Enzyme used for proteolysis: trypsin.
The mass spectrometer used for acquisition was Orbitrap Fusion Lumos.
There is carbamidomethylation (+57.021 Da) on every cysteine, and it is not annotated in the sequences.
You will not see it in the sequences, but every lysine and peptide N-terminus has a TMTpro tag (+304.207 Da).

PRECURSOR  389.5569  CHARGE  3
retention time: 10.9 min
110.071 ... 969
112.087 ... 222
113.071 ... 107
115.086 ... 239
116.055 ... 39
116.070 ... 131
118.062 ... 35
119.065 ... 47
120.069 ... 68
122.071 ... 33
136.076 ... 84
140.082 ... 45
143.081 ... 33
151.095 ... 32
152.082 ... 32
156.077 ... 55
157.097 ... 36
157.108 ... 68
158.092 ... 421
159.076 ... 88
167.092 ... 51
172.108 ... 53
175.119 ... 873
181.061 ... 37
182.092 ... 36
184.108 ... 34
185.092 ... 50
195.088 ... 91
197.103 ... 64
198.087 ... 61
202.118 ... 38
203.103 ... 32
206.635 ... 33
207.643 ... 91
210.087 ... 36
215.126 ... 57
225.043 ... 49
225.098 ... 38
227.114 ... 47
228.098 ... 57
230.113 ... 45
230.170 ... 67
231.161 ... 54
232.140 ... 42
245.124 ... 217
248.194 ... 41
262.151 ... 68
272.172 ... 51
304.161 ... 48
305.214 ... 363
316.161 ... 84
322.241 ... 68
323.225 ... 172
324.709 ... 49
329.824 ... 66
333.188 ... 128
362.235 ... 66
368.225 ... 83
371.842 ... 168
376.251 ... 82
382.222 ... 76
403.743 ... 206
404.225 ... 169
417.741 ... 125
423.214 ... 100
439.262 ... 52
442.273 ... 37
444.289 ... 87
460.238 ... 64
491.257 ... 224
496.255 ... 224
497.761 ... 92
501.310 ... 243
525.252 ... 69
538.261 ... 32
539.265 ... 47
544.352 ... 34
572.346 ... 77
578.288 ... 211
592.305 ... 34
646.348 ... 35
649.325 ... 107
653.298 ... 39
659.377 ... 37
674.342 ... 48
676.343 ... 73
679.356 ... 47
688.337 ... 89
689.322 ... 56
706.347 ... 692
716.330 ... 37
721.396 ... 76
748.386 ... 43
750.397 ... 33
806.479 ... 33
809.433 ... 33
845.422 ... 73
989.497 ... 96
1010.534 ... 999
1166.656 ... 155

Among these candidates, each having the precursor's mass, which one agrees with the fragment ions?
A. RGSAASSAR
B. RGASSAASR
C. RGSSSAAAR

B. Totals of matched b and y ions: 7 for A, 11 for B and 4 for C.

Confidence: 99%
Marked peaks: immonium R-NH3 = 112.09; y1-H2O = 157.11; y1-NH3 = 158.09; y1 = 175.12; int. SAA = 230.11; b1++ = 231.16; y2-NH3 = 245.12; y2 = 262.15; cleaved tag = 305.21; y3-NH3 = 316.16; y3 = 333.19; b5++ = 382.22; y4 = 404.23; b6++ = 417.74; y5 = 491.26; b2-NH3 = 501.31; b3-NH3 = 572.35; y6 = 578.29; y7 = 649.33; b4-NH3 = 659.38; y8-H2O = 688.34; y8-NH3 = 689.32; y8 = 706.35; parent = 1166.66